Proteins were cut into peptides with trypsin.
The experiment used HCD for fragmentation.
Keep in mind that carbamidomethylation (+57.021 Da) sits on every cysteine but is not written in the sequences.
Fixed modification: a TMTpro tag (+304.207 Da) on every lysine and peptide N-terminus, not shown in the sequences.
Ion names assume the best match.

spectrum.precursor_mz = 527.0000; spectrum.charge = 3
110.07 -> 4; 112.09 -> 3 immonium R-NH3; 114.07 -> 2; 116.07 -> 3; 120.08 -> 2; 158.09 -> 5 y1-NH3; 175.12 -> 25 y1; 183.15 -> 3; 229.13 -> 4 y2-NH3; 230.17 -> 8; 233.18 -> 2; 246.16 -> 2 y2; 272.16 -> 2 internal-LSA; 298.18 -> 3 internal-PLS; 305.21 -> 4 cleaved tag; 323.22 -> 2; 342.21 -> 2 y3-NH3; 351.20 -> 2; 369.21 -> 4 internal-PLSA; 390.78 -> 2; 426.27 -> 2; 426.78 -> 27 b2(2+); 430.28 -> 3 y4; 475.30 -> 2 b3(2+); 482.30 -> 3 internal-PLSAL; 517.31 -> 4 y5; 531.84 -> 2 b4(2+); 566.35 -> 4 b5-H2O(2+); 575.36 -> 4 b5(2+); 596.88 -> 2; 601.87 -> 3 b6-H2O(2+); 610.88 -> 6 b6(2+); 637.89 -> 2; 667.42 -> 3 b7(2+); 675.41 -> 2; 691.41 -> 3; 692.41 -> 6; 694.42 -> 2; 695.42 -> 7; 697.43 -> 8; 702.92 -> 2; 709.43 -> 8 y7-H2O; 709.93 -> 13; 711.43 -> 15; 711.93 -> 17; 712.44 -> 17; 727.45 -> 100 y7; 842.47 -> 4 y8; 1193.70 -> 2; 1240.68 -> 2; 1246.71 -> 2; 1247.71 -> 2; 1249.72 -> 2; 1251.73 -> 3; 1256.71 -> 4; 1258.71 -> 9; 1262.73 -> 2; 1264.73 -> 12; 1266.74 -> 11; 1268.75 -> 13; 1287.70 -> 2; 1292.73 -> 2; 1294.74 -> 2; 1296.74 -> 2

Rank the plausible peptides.
KDPLSALAR
Conf.: 99%

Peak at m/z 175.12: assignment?
The signal at m/z 175.12 is annotated y1: the last residue (R), charge 1+.

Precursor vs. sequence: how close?
Referenced to the computed m/z of 526.9990, the error is +2.0 ppm.

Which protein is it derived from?
Cytospin-A (SPECC1L, Q69YQ0, Homo sapiens), residues 999 to 1007.